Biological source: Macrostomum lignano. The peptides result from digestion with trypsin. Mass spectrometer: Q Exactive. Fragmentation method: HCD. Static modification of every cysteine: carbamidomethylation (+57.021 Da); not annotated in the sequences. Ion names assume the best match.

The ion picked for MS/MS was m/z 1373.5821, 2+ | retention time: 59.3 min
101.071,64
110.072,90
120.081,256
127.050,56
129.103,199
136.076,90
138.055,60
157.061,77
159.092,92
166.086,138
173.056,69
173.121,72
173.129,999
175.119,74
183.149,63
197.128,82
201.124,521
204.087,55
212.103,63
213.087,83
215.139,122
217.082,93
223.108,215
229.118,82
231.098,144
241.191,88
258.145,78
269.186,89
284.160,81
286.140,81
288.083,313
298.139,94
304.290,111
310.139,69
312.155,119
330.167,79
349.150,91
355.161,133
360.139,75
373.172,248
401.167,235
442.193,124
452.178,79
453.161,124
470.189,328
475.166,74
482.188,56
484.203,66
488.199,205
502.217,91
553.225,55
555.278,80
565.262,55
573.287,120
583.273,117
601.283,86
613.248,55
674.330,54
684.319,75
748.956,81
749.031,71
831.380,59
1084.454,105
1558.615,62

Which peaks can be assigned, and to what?
166.086 (y1+ +F) | 223.108 (y2+ +G) | 310.139 (y3+ +S) | 482.188 (y5+ +DG) | 1084.454 (y10+) | 201.124 (b2+ +SL) | 258.145 (b3+ +G) | 373.172 (b4+ +D) | 488.199 (b5+ +D) | 601.283 (b6+ +L) | 831.380 (b8+ +TE) | 349.150 (y4-H2O+) | 355.161 (b4-H2O+) | 470.189 (b5-H2O+) | 583.273 (b6-H2O+) | 684.319 (b7-H2O+) | 173.129 (a2+) | 573.287 (a6+) | 173.056 (int(GD)) | 197.128 (int(LT-H2O)) | 213.087 (int(TE-H2O)) | 215.139 (int(LT)) | 217.082 (int(TD)) | 229.118 (int(DL)) | 231.098 (int(TE)) | 286.140 (int(LGD)) | 288.083 (int(GDD)) | 312.155 (int(DLT-H2O)) | 330.167 (int(DLT)) | 360.139 (int(TEE)) | 401.167 (int(LGDD)) | 475.166 (int(TEED)) | 120.081 (F immonium)

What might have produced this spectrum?
1. SLGDDLTEEDIDDMIRETDTDGSGF, probability 0.99

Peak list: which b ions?
b2, b3, b4, b5, b6 and b8.